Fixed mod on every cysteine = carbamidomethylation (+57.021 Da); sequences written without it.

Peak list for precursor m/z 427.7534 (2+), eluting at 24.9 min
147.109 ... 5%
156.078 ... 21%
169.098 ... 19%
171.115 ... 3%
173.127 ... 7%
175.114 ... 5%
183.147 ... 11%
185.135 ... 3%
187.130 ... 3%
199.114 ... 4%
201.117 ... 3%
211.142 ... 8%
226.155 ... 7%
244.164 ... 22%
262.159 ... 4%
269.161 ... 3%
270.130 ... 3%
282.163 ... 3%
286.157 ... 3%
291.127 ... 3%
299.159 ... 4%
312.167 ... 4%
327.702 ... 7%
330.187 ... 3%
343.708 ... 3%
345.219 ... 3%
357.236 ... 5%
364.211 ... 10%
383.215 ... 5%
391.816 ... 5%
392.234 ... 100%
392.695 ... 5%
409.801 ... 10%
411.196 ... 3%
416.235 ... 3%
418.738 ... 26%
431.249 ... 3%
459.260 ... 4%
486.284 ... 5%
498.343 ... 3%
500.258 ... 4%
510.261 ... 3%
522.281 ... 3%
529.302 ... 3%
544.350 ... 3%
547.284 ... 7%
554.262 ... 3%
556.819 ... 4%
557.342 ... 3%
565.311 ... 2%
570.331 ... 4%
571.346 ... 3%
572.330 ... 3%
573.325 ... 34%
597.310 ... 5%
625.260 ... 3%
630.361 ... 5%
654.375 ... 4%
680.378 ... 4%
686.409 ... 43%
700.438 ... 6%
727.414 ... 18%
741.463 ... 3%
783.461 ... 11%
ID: APISELPK
Probability: 99%
Modified residues: none
Monoisotopic mass: 853.4909 Da
Precursor mass error: +1.6 ppm
Matched intensity: 45%
Bond coverage: 4 of 7
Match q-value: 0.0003
From protein: protein disulfide-isomerase (TGME49_249270, S8G9U7)
Protein positions: 517-524
Species: Toxoplasma gondii
Stretches of unproven order: S4-L6, P7-K8
Assigned peaks:
* 244.164 = y2 +PK
* 573.325 = y5 +SEL
* 686.409 = y6 +I
* 343.708 = y6 2+
* 783.461 = y7 +P
* 392.234 = y7 2+
* 169.098 = b2 +AP
* 226.155 = y2-H2O

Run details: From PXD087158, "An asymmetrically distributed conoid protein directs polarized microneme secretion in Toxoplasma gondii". Source species: Toxoplasma gondii ME49. The peptides result from digestion with trypsin.